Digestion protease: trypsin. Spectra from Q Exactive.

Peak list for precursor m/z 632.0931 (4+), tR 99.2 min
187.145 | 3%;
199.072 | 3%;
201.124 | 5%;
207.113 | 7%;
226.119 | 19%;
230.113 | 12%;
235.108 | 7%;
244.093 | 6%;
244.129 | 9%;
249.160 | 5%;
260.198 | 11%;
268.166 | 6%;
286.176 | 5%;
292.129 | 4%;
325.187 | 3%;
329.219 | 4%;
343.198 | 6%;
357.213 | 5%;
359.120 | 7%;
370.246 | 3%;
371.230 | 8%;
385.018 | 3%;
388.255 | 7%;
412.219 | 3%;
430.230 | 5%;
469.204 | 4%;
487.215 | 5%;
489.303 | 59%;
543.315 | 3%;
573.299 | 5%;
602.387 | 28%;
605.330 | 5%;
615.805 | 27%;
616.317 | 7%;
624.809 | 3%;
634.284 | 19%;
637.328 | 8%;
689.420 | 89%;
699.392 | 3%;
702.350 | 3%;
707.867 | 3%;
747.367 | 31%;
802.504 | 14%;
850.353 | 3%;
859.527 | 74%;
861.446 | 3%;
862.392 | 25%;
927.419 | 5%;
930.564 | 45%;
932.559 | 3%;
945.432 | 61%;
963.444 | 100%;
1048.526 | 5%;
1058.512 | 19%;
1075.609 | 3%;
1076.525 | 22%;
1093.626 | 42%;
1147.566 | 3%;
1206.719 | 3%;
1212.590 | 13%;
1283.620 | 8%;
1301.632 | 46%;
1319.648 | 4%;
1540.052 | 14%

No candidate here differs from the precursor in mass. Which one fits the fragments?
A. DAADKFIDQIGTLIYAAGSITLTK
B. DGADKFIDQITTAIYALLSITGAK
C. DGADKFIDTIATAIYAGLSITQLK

Option C: DGADKFIDTIATAIYAGLSITQLK. For the b and y ions, the match counts are 0 for A, 9 for B and 21 for C.

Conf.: secure
Assignments: 963.444: b9; 689.420: y6; 859.527: y8; 945.432: b9-H2O; 489.303: y4; 1301.632: b13-H2O; 930.564: y9; 1093.626: y10; 747.367: b7; 602.387: y5; 615.805: b12-H2O^2; 862.392: b8; 1076.525: b10; 1058.512: b10-H2O; 634.284: b6; 802.504: y7; 230.113: int(TQ); 260.198: y2; 244.129: int(DK); 371.230: y3-NH3; 235.108: b5-H2O^2; 388.255: y3; 359.120: b4; 244.093: b3; 268.166: int(TIA-H2O); 343.198: int(ITQ); 286.176: int(TIA); 201.124: int(LS); 430.230: int(SITQ); 487.215: b5; 357.213: int(IATA); 1048.526: a10; 292.129: int(YAG); 469.204: b5-H2O; 1319.648: b13; 1147.566: b11; 1075.609: y10-H2O; 707.867: b14-H2O^2; 1206.719: y11; 370.246: y3-H2O; 325.187: int(ITQ-H2O); 624.809: b12^2